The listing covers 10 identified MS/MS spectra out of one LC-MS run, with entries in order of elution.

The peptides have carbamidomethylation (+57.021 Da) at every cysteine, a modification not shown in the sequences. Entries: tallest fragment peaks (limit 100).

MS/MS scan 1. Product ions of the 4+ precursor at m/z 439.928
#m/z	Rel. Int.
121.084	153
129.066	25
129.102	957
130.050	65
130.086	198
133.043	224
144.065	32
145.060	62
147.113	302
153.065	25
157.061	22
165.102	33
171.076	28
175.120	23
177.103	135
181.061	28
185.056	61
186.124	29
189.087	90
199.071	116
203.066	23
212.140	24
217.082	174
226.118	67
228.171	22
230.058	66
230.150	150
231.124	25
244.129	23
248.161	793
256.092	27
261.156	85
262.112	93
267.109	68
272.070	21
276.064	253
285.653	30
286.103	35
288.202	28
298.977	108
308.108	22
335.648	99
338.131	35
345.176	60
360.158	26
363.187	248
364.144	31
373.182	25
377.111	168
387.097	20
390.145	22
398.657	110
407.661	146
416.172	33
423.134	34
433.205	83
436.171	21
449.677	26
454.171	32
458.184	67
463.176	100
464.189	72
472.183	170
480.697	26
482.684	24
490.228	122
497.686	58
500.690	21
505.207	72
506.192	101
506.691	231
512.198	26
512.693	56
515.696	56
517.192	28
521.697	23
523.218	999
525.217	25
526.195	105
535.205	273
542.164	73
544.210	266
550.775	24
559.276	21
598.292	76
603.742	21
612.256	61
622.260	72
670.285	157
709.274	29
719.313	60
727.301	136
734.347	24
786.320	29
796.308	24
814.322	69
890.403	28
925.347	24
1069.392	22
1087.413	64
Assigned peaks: y1+ +K at 147.113, y2+ +T at 248.161, y3+ +D at 363.187, y4+ +C at 523.218, y4++ at 262.112, y5+ +F at 670.285, y5++ at 335.648, y6+ +G at 727.301, b2+ +GK at 186.124, b5+ +HEC at 612.256, b6++ +D at 364.144, b7+ +S at 814.322, b7++ at 407.661, b8++ +E at 472.183, b9++ +S at 515.696, b10+ +G at 1087.413, b10++ at 544.210, y1-H2O+ at 129.102, y1-NH3+ at 130.086, y2-H2O+ at 230.150, y3-H2O+ at 345.176, y4-H2O+ at 505.207, y4-NH3+ at 506.192, b6-H2O+ at 709.274, b7-H2O+ at 796.308, b7-H2O++ at 398.657, b8-H2O+ at 925.347, b8-H2O++ at 463.176, b9-H2O++ at 506.691, b10-H2O+ at 1069.392, b10-H2O++ at 535.205, a7+ at 786.320, int SG at 145.060, int DS-H2O at 185.056, int SE-CO at 189.087, int SE-H2O at 199.071, int DS at 203.066, int SE at 217.082, int HE at 267.109, int CD at 276.064, int FC at 308.108, int CDT at 377.111, int FCD at 423.134, int HECD at 542.164, Imm-C(cam) at 133.043
Rank 1: GKHECDSESGFCDTK
Reliability: high, 99%
PTMs: only the fixed ones

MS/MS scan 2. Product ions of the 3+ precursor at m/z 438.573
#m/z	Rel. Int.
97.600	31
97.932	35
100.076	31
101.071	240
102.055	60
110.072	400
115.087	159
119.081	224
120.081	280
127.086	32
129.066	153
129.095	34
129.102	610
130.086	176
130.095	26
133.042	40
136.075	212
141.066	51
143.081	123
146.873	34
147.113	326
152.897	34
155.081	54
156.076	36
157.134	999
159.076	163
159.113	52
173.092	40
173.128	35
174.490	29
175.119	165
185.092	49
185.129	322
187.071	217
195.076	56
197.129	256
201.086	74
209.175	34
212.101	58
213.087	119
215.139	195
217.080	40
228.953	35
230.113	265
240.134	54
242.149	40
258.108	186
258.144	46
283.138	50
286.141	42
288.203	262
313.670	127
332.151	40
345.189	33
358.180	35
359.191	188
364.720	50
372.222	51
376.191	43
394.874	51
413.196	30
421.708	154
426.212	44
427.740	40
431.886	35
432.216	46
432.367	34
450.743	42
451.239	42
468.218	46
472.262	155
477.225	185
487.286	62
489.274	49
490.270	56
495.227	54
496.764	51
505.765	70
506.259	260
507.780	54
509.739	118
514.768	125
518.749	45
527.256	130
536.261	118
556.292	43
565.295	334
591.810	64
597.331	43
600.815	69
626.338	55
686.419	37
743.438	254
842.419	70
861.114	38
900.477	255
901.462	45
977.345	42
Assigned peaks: y1+ +K at 147.113, y3+ +PD at 359.191, y4+ +K at 487.286, y6++ +LQ at 364.720, y8+ +GD at 900.477, y8++ at 450.743, y9++ +Q at 514.768, y10++ +T at 565.295, y11++ +A at 600.815, b2+ +IA at 185.129, y1-H2O+ at 129.102, y1-NH3+ at 130.086, y5-H2O+ at 597.331, y9-H2O++ at 505.765, y9-NH3++ at 506.259, y10-H2O++ at 556.292, y11-H2O++ at 591.810, a2+ at 157.134, int GDL at 286.141, Imm-Q at 101.071
Rank 1: IATQGDLQKPDK
Reliability: high, 99%
PTMs: none

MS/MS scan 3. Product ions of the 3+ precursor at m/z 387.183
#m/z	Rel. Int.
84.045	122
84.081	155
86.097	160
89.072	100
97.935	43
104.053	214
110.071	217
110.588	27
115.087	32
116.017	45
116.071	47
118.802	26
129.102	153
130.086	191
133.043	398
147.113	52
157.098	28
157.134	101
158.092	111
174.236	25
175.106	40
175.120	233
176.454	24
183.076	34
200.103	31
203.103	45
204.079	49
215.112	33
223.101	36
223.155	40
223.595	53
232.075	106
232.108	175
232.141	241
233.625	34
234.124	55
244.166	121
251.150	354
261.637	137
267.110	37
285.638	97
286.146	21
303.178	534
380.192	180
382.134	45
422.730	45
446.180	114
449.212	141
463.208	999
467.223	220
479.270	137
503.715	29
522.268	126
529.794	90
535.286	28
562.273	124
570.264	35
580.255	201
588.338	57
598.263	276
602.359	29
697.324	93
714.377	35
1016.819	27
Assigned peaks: y1+ +R at 175.120, y2+ +G at 232.141, y3+ +A at 303.178, y4+ +C at 463.208, y4++ at 232.108, y5+ +V at 562.273, b2+ +LH at 251.150, b3+ +E at 380.192, b4+ +S at 467.223, b5+ +M at 598.263, y1-NH3+ at 158.092, y2-NH3+ at 215.112, y3-NH3+ at 286.146, y4-NH3+ at 446.180, y4-NH3++ at 223.595, b4-H2O+ at 449.212, b5-H2O+ at 580.255, a2+ at 223.155, int CA-CO at 204.079, int CA at 232.075, int HE at 267.110, Imm-E-H2O at 84.045, Imm-L/I at 86.097, Imm-M at 104.053, Imm-H at 110.071, Imm-C(cam) at 133.043
Rank 1: LHESMVCAGR
Reliability: high, 99%
PTMs: only the fixed ones

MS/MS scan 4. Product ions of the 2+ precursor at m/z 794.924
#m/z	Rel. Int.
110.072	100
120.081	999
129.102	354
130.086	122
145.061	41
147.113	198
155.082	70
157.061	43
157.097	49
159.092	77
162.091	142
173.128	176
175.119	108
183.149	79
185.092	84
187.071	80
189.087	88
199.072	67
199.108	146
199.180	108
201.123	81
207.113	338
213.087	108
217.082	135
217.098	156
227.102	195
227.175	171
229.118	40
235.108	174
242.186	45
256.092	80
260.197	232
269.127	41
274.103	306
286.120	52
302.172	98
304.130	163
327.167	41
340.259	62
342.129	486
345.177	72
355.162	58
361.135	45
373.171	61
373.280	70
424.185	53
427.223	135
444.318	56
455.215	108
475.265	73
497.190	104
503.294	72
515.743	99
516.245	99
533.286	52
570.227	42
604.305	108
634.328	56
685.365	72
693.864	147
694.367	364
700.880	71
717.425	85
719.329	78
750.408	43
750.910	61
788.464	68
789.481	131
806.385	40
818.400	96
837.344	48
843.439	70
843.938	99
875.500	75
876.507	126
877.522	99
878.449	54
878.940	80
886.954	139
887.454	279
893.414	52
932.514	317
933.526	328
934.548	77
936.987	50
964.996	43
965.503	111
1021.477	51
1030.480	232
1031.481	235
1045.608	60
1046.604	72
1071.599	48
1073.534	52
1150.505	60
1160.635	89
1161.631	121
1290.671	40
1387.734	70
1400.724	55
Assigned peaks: y1+ +R at 175.119, y4+ +PFN at 533.286, y5+ +T at 634.328, y7+ +GD at 806.385, y8+ +S at 893.414, y9+ +Q at 1021.477, y10+ +E at 1150.505, b2+ +II at 227.175, b3+ +I at 340.259, a2+ at 199.180, Imm-F at 120.081
Rank 1: IIIVEQSGDTPFNR
Reliability: fairly high, 90%
PTMs: none

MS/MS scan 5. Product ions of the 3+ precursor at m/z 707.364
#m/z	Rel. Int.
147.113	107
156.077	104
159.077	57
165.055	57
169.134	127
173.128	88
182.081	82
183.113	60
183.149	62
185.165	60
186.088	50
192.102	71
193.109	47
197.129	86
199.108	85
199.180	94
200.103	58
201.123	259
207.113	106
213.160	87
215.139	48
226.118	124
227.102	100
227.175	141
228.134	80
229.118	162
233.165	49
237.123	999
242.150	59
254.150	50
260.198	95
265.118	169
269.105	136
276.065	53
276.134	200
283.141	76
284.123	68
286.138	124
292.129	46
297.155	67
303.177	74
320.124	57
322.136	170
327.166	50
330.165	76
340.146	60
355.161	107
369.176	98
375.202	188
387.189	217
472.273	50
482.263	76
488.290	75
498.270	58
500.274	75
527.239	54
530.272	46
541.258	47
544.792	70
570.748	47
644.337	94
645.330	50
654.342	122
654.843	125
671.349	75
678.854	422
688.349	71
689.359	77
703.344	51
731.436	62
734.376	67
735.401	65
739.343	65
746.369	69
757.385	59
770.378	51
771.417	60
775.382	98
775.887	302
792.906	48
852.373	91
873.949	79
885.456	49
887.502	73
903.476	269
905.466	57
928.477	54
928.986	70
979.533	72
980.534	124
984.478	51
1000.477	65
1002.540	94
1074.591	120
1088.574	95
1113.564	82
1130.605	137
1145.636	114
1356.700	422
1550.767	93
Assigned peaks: y1+ +K at 147.113, y2+ +L at 260.198, y6+ at 731.436, y8+ +GD at 903.476, y9+ +V at 1002.540, y11+ +GA at 1130.605, y13+ +PE at 1356.700, y13++ at 678.854, y14++ +I at 735.401, y15++ +D at 792.906, y18++ +GTL at 928.477, b2+ +TY at 265.118, b3+ +G at 322.136, y8-H2O+ at 885.456, y11-NH3+ at 1113.564, b7-H2O+ at 746.369, a2+ at 237.123, int GAV at 228.134, int PEG at 284.123, int TLD at 330.165, int PEGA at 355.161, int GTLD at 387.189, y18++ M+1 at 928.986
Rank 1: TYGTLDIPEGAVGDDEVKLK
Reliability: high, 99%
PTMs: none

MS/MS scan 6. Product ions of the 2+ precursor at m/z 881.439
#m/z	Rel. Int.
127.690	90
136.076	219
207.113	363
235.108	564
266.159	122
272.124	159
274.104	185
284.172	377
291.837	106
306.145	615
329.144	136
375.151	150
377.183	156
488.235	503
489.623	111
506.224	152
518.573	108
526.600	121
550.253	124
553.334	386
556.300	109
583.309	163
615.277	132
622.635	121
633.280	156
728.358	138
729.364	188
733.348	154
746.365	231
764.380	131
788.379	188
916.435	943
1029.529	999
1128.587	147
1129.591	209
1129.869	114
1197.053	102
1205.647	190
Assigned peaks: y2+ +HK at 284.172, y6+ at 788.379, y8+ +GA at 916.435, y9+ +L at 1029.529, y10+ +V at 1128.587, y14++ at 764.380, b2+ +AY at 235.108, b3+ +A at 306.145, b4+ +A at 377.183, b5+ +E at 506.224, b7+ +QV at 733.348, y2-H2O+ at 266.159, a2+ at 207.113, int AAE at 272.124, int AEQ at 329.144, Imm-Y at 136.076
Rank 1: AYAAEQVLGAGFNWHK
Reliability: high, 99%
PTMs: none

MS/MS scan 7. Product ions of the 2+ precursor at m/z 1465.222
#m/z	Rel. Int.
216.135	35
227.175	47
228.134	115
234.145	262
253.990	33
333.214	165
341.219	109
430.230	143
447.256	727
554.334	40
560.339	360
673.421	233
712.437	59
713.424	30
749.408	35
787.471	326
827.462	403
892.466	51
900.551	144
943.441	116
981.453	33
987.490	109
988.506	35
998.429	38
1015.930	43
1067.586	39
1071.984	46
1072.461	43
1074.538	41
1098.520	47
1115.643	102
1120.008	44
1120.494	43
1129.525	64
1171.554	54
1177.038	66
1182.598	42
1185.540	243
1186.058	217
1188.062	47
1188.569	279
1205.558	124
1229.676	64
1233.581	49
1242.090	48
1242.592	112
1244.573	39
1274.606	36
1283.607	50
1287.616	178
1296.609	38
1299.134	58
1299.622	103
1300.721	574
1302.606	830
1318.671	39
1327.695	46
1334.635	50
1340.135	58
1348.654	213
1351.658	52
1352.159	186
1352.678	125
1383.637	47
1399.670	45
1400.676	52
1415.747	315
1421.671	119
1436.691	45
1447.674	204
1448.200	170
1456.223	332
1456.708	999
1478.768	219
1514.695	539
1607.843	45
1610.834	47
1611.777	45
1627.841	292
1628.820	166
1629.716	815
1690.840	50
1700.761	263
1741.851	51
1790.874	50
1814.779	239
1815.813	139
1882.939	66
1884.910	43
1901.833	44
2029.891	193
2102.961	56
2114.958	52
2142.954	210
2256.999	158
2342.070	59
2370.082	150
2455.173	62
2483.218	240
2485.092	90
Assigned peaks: y2+ +SK at 234.145, y3+ +V at 333.214, y4+ +N at 447.256, y5+ +I at 560.339, y6+ +L at 673.421, y7+ +N at 787.471, y8+ +L at 900.551, y10+ +SQ at 1115.643, y11+ +N at 1229.676, y12+ +A at 1300.721, y13+ +D at 1415.747, y15+ +PD at 1627.841, y16+ +N at 1741.851, y19+ +CSN at 2102.961, y23++ at 1287.616, y24++ +E at 1352.159, b2+ +LL at 227.175, b6+ at 712.437, b7+ +D at 827.462, b8+ +C at 987.490, b9+ +S at 1074.538, b10+ +N at 1188.569, b11+ +N at 1302.606, b12+ +P at 1399.670, b13+ +D at 1514.695, b14+ +D at 1629.716, b15+ +A at 1700.761, b16+ +N at 1814.779, b17+ +S at 1901.833, b18+ +Q at 2029.891, b19+ +L at 2142.954, b19++ at 1071.984, b20+ +N at 2256.999, b21+ +L at 2370.082, b21++ at 1185.540, b22+ +I at 2483.218, b22++ at 1242.090, b23++ +N at 1299.134, b24++ +V at 1348.654, y2-H2O+ at 216.135, y4-NH3+ at 430.230, y15-NH3+ at 1610.834, b10-NH3+ at 1171.554, b20-H2O++ at 1120.008, b20-NH3++ at 1120.494, b21-NH3++ at 1177.038, b22-NH3++ at 1233.581, b24-NH3++ at 1340.135, b25-NH3++ at 1383.637, a22+ at 2455.173, parent-H2O++ at 1456.223, parent-NH3++ at 1456.708, int LN at 228.134, int LNL at 341.219, b22++ M+1 at 1242.592, b12+ M+1 at 1400.676
Rank 1: LLESLRDCSNNPDDANSQLNLINVSK
Reliability: high, 99%
PTMs: only the fixed ones

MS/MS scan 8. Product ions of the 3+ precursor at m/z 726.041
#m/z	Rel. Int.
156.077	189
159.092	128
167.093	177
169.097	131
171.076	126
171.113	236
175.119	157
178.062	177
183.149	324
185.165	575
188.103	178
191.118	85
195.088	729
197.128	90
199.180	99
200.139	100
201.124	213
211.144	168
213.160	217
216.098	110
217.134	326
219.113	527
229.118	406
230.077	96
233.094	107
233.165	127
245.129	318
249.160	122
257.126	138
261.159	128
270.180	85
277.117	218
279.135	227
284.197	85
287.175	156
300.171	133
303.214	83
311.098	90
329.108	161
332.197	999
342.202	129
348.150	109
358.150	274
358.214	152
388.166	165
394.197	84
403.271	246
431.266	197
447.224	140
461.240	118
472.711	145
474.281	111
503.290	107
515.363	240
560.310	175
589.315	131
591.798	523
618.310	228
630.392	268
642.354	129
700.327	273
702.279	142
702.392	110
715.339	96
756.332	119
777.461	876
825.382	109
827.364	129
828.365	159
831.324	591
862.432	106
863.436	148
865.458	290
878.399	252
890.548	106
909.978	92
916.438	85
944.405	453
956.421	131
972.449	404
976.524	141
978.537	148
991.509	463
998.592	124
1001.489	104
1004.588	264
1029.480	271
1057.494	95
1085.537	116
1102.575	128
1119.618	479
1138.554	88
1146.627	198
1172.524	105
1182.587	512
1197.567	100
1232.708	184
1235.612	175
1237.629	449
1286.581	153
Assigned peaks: y2+ +RK at 303.214, y4+ +VL at 515.363, y5+ +D at 630.392, y6+ +F at 777.461, y7+ +I at 890.548, y8+ +N at 1004.588, y9+ +D at 1119.618, y9++ at 560.310, y10+ +I at 1232.708, y16++ at 909.978, y17++ +Y at 991.509, b2+ +GH at 195.088, b3+ +Y at 358.150, b7+ at 702.279, b8+ +E at 831.324, b9+ +L at 944.405, b9++ at 472.711, b10+ +I at 1057.494, b11+ +D at 1172.524, b12+ +N at 1286.581, b13++ +I at 700.327, y3-NH3++ at 200.139, y9-NH3+ at 1102.575, a2+ at 167.093, int LID at 342.202
Rank 1: GHYSEGAELIDNIFDVLRK
Reliability: high, 99%
PTMs: none

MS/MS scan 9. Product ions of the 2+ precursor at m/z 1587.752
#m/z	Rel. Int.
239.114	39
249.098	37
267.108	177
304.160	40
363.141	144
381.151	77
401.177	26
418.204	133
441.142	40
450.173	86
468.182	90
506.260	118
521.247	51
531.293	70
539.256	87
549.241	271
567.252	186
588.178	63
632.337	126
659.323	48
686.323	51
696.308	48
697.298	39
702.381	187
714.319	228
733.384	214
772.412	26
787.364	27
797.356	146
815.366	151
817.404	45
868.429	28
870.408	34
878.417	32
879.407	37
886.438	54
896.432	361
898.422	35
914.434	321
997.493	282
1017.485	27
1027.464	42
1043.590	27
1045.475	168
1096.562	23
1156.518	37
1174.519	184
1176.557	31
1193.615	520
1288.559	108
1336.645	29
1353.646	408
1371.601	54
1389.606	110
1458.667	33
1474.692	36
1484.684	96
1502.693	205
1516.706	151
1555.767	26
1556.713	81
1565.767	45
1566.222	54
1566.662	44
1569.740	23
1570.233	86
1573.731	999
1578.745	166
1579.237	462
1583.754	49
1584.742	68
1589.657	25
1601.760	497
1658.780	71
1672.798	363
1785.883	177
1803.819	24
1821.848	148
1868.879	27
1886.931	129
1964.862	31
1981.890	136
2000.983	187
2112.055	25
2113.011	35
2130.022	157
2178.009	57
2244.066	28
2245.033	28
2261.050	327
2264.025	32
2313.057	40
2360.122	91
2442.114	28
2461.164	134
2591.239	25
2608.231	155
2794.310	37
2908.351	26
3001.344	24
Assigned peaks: y2+ +ER at 304.160, y3+ +N at 418.204, y4+ +L at 531.293, y5+ +T at 632.337, y6+ +T at 733.384, y8+ +TY at 997.493, y9+ +V at 1096.562, y10+ +P at 1193.615, y11+ +C at 1353.646, y12+ +Y at 1516.706, y13+ +G at 1573.731, y13++ at 787.364, y14+ +V at 1672.798, y15+ +L at 1785.883, y16+ +T at 1886.931, y17+ +N at 2000.983, y18+ +E at 2130.022, y19+ +M at 2261.050, y20+ +V at 2360.122, y21+ +T at 2461.164, y22+ +F at 2608.231, b2+ +HE at 267.108, b3+ +N at 381.151, b4+ +S at 468.182, b5+ +V at 567.252, b6+ +F at 714.319, b7+ +T at 815.366, b8+ +V at 914.434, b9+ +M at 1045.475, b10+ +E at 1174.519, b11+ +N at 1288.559, b12+ +T at 1389.606, b13+ +L at 1502.693, b14+ +V at 1601.760, b15+ +G at 1658.780, b16+ +Y at 1821.848, b17+ +C at 1981.890, b19+ +PV at 2178.009, b21+ +TY at 2442.114, y3-NH3+ at 401.177, y13-NH3+ at 1556.713, b2-H2O+ at 249.098, b3-H2O+ at 363.141, b4-H2O+ at 450.173, b5-H2O+ at 549.241, b6-H2O+ at 696.308, b6-NH3+ at 697.298, b7-H2O+ at 797.356, b9-H2O+ at 1027.464, b10-H2O+ at 1156.518, b12-H2O+ at 1371.601, b13-H2O+ at 1484.684, b14-H2O+ at 1583.754, b14-NH3+ at 1584.742, b16-H2O+ at 1803.819, b17-NH3+ at 1964.862, a2+ at 239.114, a5+ at 539.256, a6+ at 686.323, a8+ at 886.438, a9+ at 1017.485, a13+ at 1474.692, parent-H2O++ at 1578.745, parent-NH3++ at 1579.237
Rank 1: HENSVFTVMENTLVGYCPVTYTTLNER
Reliability: high, 99%
PTMs: only the fixed ones

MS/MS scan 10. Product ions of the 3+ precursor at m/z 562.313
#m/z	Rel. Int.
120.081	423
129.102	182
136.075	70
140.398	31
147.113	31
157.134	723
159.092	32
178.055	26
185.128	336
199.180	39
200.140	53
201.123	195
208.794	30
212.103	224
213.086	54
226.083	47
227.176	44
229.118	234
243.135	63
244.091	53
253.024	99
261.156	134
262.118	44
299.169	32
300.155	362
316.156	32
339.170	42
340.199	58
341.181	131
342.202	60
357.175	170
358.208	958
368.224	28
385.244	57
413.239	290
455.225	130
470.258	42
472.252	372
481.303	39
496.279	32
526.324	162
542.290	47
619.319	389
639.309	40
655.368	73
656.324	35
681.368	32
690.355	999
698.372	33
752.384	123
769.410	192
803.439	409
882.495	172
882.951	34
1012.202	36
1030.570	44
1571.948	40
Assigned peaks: y1+ +K at 147.113, y2+ +N at 261.156, y3+ +P at 358.208, y4+ +N at 472.252, y5+ +F at 619.319, y6+ +A at 690.355, y7+ +L at 803.439, y9+ +NL at 1030.570, b2+ +AL at 185.128, b3+ +D at 300.155, b4+ +L at 413.239, b5+ +I at 526.324, b6+ +E at 655.368, b7+ +N at 769.410, b8+ +L at 882.495, y1-H2O+ at 129.102, y3-H2O+ at 340.199, y3-NH3+ at 341.181, y4-NH3+ at 455.225, b7-NH3+ at 752.384, a2+ at 157.134, a4+ at 385.244, int LI-CO at 199.180, int LD-CO at 201.123, int NP at 212.103, int EN-H2O at 226.083, int LI at 227.176, int LD at 229.118, int IE at 243.135, int EN at 244.091, int FN at 262.118, int LDL at 342.202, int IEN at 357.175, int LIEN at 470.258, Imm-F at 120.081
Rank 1: ALDLIENLLAFNPNK
Reliability: high, 99%
PTMs: none

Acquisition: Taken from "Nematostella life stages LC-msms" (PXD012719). The specimen is from Nematostella vectensis. Proteins were digested with trypsin. Instrument used: Q Exactive. Fragmentation used: HCD.